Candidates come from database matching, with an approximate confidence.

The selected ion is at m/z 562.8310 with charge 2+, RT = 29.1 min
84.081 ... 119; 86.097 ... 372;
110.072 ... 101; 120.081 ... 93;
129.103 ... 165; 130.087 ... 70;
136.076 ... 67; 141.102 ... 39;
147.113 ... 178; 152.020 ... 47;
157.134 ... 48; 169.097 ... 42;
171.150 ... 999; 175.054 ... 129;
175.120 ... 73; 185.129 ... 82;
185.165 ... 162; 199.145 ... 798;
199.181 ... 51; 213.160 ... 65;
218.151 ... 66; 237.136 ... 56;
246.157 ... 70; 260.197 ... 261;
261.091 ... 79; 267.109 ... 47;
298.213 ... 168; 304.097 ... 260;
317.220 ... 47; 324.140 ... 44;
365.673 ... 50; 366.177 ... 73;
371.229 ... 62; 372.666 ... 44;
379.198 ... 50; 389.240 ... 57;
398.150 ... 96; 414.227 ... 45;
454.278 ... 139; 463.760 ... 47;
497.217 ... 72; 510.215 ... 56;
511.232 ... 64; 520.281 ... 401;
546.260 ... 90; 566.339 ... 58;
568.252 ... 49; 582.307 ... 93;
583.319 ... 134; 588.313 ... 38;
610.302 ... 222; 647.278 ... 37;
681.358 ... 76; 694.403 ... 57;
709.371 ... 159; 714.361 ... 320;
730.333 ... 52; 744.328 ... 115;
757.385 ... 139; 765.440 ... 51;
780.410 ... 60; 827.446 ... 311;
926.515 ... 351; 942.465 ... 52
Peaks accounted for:
- y1, 147.113
- y2, 218.151
- y3, 317.220
- y4, 454.278
- y5, 583.319
- y6, 714.361
- y7, 827.446
- y7^2+, 414.227
- y8, 926.515
- y8^2+, 463.760
- b2, 199.145
- b3, 298.213
- y1-H2O, 129.103
- y1-NH3, 130.087
- a2, 171.150
- int(VL-CO), 185.165
- int(VL), 213.160
- int(HV), 237.136
- int(ME), 261.091
- int(EH), 267.109
- int(EHV), 366.177
- int(MEH), 398.150
- int(MEHV), 497.217
- int(LMEH), 511.232
- imm. K-NH3, 84.081
- imm. L/I, 86.097
- imm. H, 110.072
Call: VVVLMEHVAK
Certainty: secure, 99%
Modifications: none | Formula: C51H89N13O13S | Monoisotopic mass: 1123.6424 Da | Mass error: +4.5 ppm | Share of listed intensity explained: 60% | Bond coverage: 8 of 9 | Stretches of unproven order: none

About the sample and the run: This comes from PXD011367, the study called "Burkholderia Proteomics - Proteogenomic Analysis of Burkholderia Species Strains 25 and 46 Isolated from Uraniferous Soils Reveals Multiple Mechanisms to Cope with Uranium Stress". The sample was taken from Burkholderia sp. H5.7(2011). Sample conditions: strain: SRS-46; genome: SAMN08567954; material: cells; treatment: untreated (no uranium); dose: 0 µM uranium; time: 1 day; medium: 4 M medium with 0.04% yeast extract. Protein digestion was performed with trypsin. Instrument: Q Exactive.